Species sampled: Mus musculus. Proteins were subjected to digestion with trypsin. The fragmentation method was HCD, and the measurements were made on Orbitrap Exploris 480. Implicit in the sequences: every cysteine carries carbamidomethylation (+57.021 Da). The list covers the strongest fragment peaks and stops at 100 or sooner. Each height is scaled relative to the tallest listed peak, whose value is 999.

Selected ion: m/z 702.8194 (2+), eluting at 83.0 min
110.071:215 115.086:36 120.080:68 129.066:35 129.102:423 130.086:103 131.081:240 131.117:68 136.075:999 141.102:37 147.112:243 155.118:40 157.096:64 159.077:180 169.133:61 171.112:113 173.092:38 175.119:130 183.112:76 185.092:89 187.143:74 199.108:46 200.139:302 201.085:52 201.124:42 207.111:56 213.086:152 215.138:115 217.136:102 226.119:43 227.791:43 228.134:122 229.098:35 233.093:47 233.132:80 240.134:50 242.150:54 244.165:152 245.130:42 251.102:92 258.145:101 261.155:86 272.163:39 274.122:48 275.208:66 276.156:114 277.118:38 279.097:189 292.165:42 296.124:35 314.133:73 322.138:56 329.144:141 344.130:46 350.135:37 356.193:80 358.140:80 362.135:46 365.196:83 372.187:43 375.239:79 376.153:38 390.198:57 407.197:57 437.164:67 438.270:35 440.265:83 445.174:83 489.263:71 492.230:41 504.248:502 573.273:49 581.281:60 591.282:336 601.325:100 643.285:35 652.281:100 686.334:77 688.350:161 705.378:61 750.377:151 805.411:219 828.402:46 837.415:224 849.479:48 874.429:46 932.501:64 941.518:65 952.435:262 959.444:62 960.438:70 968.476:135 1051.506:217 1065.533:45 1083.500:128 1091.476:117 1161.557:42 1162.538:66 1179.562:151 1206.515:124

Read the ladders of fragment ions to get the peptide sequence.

The precursor, m/z 702.8194 with charge state 2+, has neutral mass 1403.624 Da.

y fragments, read from the C-terminus, starting with one water and one proton (19.018):
y1 147.112: +128.094 = K
y2 276.156: +129.044 = E
y3 407.197: +131.041 = M
y4 504.248: +97.051 = P
y5 591.282: +87.034 = S
y7 805.411: +214.129 = a gap consistent with L/I + T
y8 968.476: +163.065 = Y
y9 1083.500: +115.024 = D
The gap from the last y ion to the whole peptide (MH+) is 321.13, which corresponds to a stretch that the mass alone does not identify

Series: b; read from: N-terminus; start: a proton (1.007):
b2 159.077: +158.070 = a gap consistent with A + S, or G + T
b3 322.138: +163.061 = Y
b4 437.164: +115.026 = D

Result: {158.070}YDY{214.129}SPMEK, incomplete where a mass is shown.

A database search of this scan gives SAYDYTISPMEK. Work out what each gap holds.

Gap 158.070 -> SA (158.069)
Gap 214.129 -> TI (214.132)
Whole peptide: calculated 1403.628 Da, measured 1403.624.

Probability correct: 99%
What each peak is:
* 129.102 = y1-H2O
* 130.086 = y1-NH3
* 131.081 = a2
* 136.075 = imm. Y
* 147.112 = y1
* 159.077 = b2
* 258.145 = y2-H2O
* 276.156 = y2
* 322.138 = b3
* 350.135 = internal AYD
* 358.140 = internal PME
* 407.197 = y3
* 437.164 = b4
* 445.174 = internal SPME
* 504.248 = y4
* 573.273 = y5-H2O
* 591.282 = y5
* 805.411 = y7
* 968.476 = y8
* 1083.500 = y9